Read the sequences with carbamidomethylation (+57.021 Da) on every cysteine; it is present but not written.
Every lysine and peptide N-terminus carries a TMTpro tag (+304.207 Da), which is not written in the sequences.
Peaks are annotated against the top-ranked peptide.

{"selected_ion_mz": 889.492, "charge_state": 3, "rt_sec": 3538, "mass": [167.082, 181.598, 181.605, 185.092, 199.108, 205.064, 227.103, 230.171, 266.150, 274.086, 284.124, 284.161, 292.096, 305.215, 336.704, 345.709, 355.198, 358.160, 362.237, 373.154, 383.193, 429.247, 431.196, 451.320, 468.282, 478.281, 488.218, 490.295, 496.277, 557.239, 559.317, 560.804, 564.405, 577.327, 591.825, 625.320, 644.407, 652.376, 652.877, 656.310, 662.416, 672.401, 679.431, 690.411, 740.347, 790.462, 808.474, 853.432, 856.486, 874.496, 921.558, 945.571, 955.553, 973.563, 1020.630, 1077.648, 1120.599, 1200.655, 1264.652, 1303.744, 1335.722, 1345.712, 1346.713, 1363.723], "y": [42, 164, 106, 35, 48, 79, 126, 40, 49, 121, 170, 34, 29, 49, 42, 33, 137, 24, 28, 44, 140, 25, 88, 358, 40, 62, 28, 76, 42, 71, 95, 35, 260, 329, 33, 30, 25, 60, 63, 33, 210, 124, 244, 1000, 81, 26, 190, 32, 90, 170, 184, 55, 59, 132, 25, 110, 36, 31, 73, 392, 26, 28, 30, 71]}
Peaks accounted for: [(451.320, "y_1"), (564.405, "y_2"), (679.431, "y_3"), (808.474, "y_4"), (921.558, "y_5"), (1020.630, "y_6"), (1077.648, "y_7"), (1303.744, "y_9"), (652.376, "y_9++"), (362.237, "b_1"), (490.295, "b_2"), (577.327, "b_3"), (690.411, "b_4"), (874.496, "b_6"), (973.563, "b_7"), (1120.599, "b_8"), (1264.652, "b_10"), (1363.723, "b_11"), (790.462, "y_4-H2O"), (559.317, "b_3-H2O"), (672.401, "b_4-H2O"), (856.486, "b_6-H2O"), (955.553, "b_7-H2O"), (1200.655, "b_10-CH4SO"), (1345.712, "b_11-H2O"), (662.416, "a_4"), (945.571, "a_7"), (1335.722, "a_11"), (167.082, "internal-PS-H2O"), (185.092, "internal-PS"), (199.108, "internal-PE-CO"), (205.064, "internal-M(ox)G"), (227.103, "internal-PE"), (266.150, "internal-PSV-H2O"), (274.086, "internal-M(ox)GS-H2O"), (284.124, "internal-PEG"), (284.161, "internal-PSV"), (292.096, "internal-M(ox)GS"), (358.160, "internal-LED"), (383.193, "internal-VPEG"), (431.196, "internal-PSVM(ox)"), (488.218, "internal-PSVM(ox)G"), (496.277, "internal-PEGVL"), (625.320, "internal-PEGVLE"), (305.215, "whole tag"), (652.877, "y_9++ iso1"), (1346.713, "b_11-H2O iso1")]
First choice: GQSLPSVM(ox)GSVPEGVLEDIK
Match probability: 99%
Modifications: oxidation on M8
Elemental formula: C104[13C]14H198N24[15N]4O38S
Share of listed intensity explained: 85%
Bonds covered: 16 of 19
Protein: Actin-related protein 10 (Actr10, Q9QZB7)
Residues: 192-211
Species: Mus musculus

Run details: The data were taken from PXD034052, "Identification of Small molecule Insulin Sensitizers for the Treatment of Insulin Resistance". The specimen is from Mus musculus. Sample details: multiplex: pooled TMTpro-16plex channels of mixed experimental conditions. Proteins were cut into peptides with trypsin. Instrument and fragmentation method: Orbitrap Eclipse, HCD.